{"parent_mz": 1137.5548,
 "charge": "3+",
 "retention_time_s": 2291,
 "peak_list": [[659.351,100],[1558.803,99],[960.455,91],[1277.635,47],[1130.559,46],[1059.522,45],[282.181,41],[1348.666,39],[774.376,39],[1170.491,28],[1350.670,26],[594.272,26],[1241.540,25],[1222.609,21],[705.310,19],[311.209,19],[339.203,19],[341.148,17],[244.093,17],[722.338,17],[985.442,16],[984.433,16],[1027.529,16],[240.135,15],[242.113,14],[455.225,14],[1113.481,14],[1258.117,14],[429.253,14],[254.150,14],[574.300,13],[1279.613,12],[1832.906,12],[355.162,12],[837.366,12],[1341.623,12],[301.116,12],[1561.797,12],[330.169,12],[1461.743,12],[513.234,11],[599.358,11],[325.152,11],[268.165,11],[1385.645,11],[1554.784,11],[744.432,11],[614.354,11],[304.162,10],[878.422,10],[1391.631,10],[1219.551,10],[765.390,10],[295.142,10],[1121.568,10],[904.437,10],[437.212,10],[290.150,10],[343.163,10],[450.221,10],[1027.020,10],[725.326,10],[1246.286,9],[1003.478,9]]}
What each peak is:
244.093 → internal-GDA
282.181 → internal-PIA
290.150 → internal-AFA
301.116 → internal-DAN
304.162 → y2+
330.169 → b3+
429.253 → internal-PIAF
599.358 → internal-PIAFAV
659.351 → y6+
774.376 → y7+
960.455 → y8+
1059.522 → y9+
1130.559 → y10+
1277.635 → y11+
1348.666 → y12+
1461.743 → y13+
1558.803 → y14+
Best candidate: SLETGDANDTQFKAGMSVPIAFAVWDGANIER
Reliability: 90%
Modifications: none; Chemical formula: C149H228N40O50S; Calculated monoisotopic mass: 3409.6249 Da; Intensity explained: 50%; Source protein: Putative Nitrite oxidoreductase, membrane subunit (NITMOv2_3624, A0A0K2GGE5); Precursor neutral mass: 3409.643 Da; Stretches of unproven order: S1-E3, T4-V18, G27-I30, E31-R32

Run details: The sample is from Nitrospira moscoviensis. Sample details: strain: M-1; genome: NZ_CP011801.1; material: cells; medium: NOB mineral salts medium with nitrite; setting: membrane bioreactor, steady state; extract: membrane protein fraction (DDM solubilised). Peptides were generated by digestion with trypsin. For these measurements the instrument was Q Exactive.